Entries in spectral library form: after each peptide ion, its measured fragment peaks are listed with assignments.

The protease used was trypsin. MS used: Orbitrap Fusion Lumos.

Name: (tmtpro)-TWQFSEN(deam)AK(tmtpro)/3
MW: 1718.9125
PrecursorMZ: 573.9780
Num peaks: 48
120.080 30 imm(F)
217.081 9 int(SE)
226.817 100
226.833 24
230.170 9
261.345 4
296.675 6
297.176 6
305.214 15 cleaved tag
323.225 6
330.675 5
344.013 5
360.702 7
362.235 6
373.235 12
376.251 6
388.242 18
388.287 9
400.195 8
404.283 8
406.261 41 b1
446.244 5
451.319 74 y1
455.272 7
461.303 5
474.266 6
475.318 22
513.250 9
522.356 36 y2
591.341 14
592.339 35 b2
609.368 8
625.375 6
637.384 47 y3
676.368 5
700.814 5
720.397 58 b3
745.297 8
748.414 6 y4-18
761.272 7
762.272 7
766.423 9 y4
815.414 6
853.455 9 y5
867.471 7 b4
986.529 11
991.556 7
992.555 14
Estimated confidence: confident, 99%

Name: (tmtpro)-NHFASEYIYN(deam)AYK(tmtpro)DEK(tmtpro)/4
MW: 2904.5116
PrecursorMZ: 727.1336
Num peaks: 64
226.822 100
230.170 24
264.666 8
278.662 17 b2^2
299.060 10
305.215 20 cleaved tag
352.196 26 b3^2
387.714 37 b4^2
388.288 17
418.298 12
419.257 14 b1
422.226 14 b5-18^2
451.319 44 y1
452.249 10
473.288 14
486.747 29 b6-18^2
495.751 37 b6^2
517.366 12
533.324 10
550.389 11
556.314 25 b2
563.285 12
577.283 27 b7^2
580.369 9
612.385 9
631.409 16
635.890 9
645.878 15 y5^2
653.877 80
662.363 13
674.380 8
681.398 20 y6^2
693.393 9
695.390 14 y3
713.416 97
738.909 31 y7^2
788.932 21
815.444 11
820.444 24 y8^2
820.947 27 y8^2 isotope
824.450 33
846.501 22
859.461 8
859.972 18
874.443 13
876.993 9 y9^2
917.485 7
975.499 9
981.512 10
990.496 8 b6
1009.512 30
1011.514 28
1012.515 30
1026.006 7
1268.705 11
1271.698 9
1296.751 9
1297.760 10
1298.714 12
1320.696 9
1483.779 7
2838.707 8
2979.372 9
2981.681 24
Estimated confidence: confident, 99%